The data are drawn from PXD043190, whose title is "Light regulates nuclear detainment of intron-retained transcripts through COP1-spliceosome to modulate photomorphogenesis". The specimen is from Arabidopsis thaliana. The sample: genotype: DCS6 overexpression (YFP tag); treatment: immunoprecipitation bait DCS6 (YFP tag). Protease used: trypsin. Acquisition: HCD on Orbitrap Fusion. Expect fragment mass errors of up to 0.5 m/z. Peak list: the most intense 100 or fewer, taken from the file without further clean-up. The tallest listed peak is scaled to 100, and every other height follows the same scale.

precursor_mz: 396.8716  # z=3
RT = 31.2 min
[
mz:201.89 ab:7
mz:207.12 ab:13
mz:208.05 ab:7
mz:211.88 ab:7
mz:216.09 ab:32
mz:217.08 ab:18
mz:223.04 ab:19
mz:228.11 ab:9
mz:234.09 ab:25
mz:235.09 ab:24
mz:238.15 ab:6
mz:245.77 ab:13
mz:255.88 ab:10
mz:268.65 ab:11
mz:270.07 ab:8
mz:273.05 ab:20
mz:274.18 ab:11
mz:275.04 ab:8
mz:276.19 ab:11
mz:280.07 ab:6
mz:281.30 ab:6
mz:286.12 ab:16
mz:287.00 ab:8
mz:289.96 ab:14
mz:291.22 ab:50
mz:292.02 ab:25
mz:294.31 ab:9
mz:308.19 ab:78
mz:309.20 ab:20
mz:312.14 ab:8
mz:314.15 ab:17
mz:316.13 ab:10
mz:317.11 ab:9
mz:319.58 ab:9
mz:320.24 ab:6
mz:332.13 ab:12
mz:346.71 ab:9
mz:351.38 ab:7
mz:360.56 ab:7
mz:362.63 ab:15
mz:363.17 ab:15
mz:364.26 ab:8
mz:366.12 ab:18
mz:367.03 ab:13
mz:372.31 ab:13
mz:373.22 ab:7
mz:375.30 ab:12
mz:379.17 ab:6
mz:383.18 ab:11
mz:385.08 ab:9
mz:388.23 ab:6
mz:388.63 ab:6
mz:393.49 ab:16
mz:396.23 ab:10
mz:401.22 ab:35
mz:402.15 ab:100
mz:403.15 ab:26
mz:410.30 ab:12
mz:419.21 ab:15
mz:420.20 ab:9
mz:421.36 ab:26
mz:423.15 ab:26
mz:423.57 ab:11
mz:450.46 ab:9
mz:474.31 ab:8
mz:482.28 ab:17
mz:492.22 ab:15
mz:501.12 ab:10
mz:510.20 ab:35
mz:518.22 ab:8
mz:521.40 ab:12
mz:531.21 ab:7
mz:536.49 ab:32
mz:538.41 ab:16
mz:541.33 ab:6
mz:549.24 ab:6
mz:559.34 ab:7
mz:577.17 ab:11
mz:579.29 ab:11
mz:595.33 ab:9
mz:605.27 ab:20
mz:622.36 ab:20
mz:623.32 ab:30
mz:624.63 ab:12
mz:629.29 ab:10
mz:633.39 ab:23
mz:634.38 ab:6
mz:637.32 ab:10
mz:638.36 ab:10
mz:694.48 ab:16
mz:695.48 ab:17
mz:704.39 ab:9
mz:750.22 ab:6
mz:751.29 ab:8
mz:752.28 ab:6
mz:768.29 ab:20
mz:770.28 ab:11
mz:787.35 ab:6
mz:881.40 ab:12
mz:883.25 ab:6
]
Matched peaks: 234.09 (y2); 291.22 (y3); 419.21 (y4); 768.29 (y7); 881.40 (y8); 510.20 (y9(2+)); 538.41 (y10(2+)); 308.19 (b3); 421.36 (b4); 536.49 (b5); 268.65 (b5(2+)); 623.32 (b6); 312.14 (b6(2+)); 770.28 (b7); 401.22 (y4-H2O)
Rank 1: LGHIDSFQGSK (confidence 99%)
Formula: C52H81N15O17
Calculated mass: 1187.5935 Da
Precursor error: -0.4 ppm
Backbone bonds with an ion: 9 of 10
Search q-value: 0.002
Order not shown by the fragments: S10-K11